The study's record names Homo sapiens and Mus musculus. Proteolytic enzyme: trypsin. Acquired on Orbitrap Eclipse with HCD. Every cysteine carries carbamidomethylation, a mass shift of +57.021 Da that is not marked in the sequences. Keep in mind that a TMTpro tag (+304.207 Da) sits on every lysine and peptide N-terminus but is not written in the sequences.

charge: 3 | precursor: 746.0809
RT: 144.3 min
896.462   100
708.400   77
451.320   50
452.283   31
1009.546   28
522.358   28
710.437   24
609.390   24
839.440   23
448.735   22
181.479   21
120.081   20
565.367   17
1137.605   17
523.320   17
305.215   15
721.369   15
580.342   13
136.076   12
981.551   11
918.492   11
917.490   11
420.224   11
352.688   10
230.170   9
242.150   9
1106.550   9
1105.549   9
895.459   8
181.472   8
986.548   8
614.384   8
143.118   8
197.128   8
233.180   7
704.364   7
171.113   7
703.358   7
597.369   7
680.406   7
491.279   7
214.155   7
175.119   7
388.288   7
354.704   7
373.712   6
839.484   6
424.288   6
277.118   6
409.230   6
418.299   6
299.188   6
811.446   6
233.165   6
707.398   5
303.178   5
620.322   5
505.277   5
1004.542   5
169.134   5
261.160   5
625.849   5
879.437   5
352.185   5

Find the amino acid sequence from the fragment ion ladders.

The uncharged mass of the precursor at m/z 746.0809 (3+) is 2235.221 Da.

Reading the y ions from the C-terminus, with water plus a proton (19.018) as the start:
y1 451.320: +432.302 = K(+304.21)
y2 522.358: +71.038 = A
y3 609.390: +87.032 = S
y4 710.437: +101.047 = T
y5 839.484: +129.047 = E
y6 986.548: +147.064 = F
Remainder from the last y ion to MH+: 1249.68 = a gap of unknown composition

For the b series, read from the N-terminus and start from a proton (1.007):
b1 452.283: +451.276 = F with the terminal +304.21
b2 523.320: +71.037 = A
b3 580.342: +57.022 = G
b4 708.400: +128.058 = Q
b5 839.440: +131.040 = M
b6 896.462: +57.022 = G
b7 1009.546: +113.084 = L/I
b8 1137.605: +128.059 = Q

Across the two ladders, b 1137.605 to the complement of y 986.548: 113.08 = L/I

It matches FAGQMGIQLFETSAK, which is 2235.222 Da by calculation. These steps cannot tell L from I.

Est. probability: 0.99
Assignments: [(896.462, "b6"), (708.400, "b4"), (451.320, "y1"), (452.283, "b1"), (1009.546, "b7"), (522.358, "y2"), (710.437, "y4"), (609.390, "y3"), (839.440, "b5"), (120.081, "Imm-F"), (1137.605, "b8"), (523.320, "b2"), (305.215, "tag ion"), (580.342, "b3"), (981.551, "a7"), (242.150, "internal IQ"), (986.548, "y6"), (143.118, "internal GI-CO"), (171.113, "internal GI"), (680.406, "a4"), (214.155, "internal IQ-CO"), (839.484, "y5"), (424.288, "a1"), (277.118, "internal FE"), (811.446, "a5"), (233.165, "internal LF-CO"), (261.160, "internal LF"), (879.437, "b6-NH3")]